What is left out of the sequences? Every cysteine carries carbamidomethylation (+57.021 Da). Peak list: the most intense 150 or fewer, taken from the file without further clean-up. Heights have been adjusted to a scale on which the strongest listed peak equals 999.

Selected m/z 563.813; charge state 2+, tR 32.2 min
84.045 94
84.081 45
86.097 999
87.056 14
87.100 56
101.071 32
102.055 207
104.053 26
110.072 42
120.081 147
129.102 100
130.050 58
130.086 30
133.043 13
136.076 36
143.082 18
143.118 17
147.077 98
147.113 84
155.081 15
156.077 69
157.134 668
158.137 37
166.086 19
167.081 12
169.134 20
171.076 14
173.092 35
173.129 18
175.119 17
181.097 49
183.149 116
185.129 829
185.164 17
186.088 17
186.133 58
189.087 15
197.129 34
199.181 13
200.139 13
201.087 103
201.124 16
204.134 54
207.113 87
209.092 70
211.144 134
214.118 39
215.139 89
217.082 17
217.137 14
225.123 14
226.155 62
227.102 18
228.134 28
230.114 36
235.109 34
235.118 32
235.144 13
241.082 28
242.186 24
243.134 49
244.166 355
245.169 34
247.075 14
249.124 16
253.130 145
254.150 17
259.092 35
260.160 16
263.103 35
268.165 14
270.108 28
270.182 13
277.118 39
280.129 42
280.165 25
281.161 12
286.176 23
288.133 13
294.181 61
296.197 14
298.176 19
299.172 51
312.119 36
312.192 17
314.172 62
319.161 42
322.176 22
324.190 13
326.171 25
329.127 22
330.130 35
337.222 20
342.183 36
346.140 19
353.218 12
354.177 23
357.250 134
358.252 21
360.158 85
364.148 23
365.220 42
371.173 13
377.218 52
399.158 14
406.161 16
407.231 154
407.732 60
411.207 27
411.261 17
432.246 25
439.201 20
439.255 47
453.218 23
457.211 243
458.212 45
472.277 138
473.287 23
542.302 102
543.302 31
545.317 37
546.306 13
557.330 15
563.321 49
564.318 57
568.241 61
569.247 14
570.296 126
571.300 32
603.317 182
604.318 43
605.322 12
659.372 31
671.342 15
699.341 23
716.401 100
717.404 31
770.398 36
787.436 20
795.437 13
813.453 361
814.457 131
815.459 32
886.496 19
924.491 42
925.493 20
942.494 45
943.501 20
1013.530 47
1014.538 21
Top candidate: LAEPLMDLPK [secure]
Chemical formula: C51H87N11O15S | Calculated monoisotopic mass: 1125.6104 Da | Intensity explained: 67% | Bond coverage: 9 of 9 | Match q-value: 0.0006 | Measured neutral mass: 1125.611 Da
Ions assigned:
ion	m/z
E-H2O immonium	84.05
K-NH3 immonium	84.08
L/I immonium	86.10
L/I immonium M+1	87.10
E immonium	102.06
M immonium	104.05
y1-H2O	129.10
y1-NH3	130.09
y1	147.11
a2	157.13
a2 M+1	158.14
int AE-CO	173.09
int PL-CO	183.15
b2	185.13
b2 M+1	186.13
int AE	201.09
int EP-H2O	209.09
int PL	211.14
y2-H2O	226.16
int EP	227.10
y2	244.17
y2 M+1	245.17
int MD	247.08
a3	286.18
b3	314.17
int DLP	326.17
int PLM	342.18
y3	357.25
y3 M+1	358.25
int LMD	360.16
y7++	407.23
y7++ M+1	407.73
int PLMD	457.21
int PLMD M+1	458.21
y4	472.28
int PLMDL	570.30
int PLMDL M+1	571.30
y5	603.32
y5 M+1	604.32
y5 M+2	605.32
y6	716.40
y6 M+1	717.40
y7-H2O	795.44
y7	813.45
y7 M+1	814.46
y7 M+2	815.46
y8-H2O	924.49
y8-H2O M+1	925.49
y8	942.49
y8 M+1	943.50
y9	1013.53
y9 M+1	1014.54

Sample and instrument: Proteolysis was carried out with trypsin. Acquired on Q Exactive with HCD.